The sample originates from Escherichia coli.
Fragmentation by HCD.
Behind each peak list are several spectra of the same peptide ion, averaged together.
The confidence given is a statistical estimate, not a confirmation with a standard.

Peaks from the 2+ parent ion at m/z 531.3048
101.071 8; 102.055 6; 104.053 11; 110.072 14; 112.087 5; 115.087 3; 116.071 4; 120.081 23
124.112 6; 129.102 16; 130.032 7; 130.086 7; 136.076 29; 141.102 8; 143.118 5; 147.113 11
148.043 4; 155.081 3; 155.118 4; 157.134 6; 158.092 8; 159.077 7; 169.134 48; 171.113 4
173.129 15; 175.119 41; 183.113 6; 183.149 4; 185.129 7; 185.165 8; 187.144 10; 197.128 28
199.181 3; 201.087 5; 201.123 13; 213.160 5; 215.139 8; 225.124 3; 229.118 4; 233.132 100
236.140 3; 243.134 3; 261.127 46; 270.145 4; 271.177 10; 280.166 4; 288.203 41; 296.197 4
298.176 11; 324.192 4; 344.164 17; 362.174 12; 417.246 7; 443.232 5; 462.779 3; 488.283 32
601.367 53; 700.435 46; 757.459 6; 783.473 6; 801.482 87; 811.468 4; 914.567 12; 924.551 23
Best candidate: M[Oxidation]LTVIAEIR
Est. probability: 99%
PTMs: oxidation on M1 | Molecular formula: C46H84N12O14S | Monoisotopic mass: 1060.5951 Da | Backbone bonds with an ion: 8 of 8
Fragment assignments: y1 = 175.119, y2 = 288.203, y3 = 417.246, y4 = 488.283, y5 = 601.367, y6 = 700.435, y7 = 801.482, y8 = 914.567, b2 = 261.127, b3 = 362.174, y1-NH3 = 158.092, y2-NH3 = 271.177, y7-H2O = 783.473, b2-CH4SO = 197.128, b3-CH4SO = 298.176, b3-H2O = 344.164, b4-H2O = 443.232, a2 = 233.132, internal IA-CO = 157.134, internal TV-CO = 173.129, internal TV-H2O = 183.113, internal IA = 185.129, internal VI-CO = 185.165, internal LT-CO = 187.144, internal AE = 201.087, internal TV = 201.123, internal VI = 213.160, internal LT = 215.139, internal EI-H2O = 225.124, internal EI = 243.134, imm(E) = 102.055, imm(M) = 104.053, imm(R-NH3) = 112.087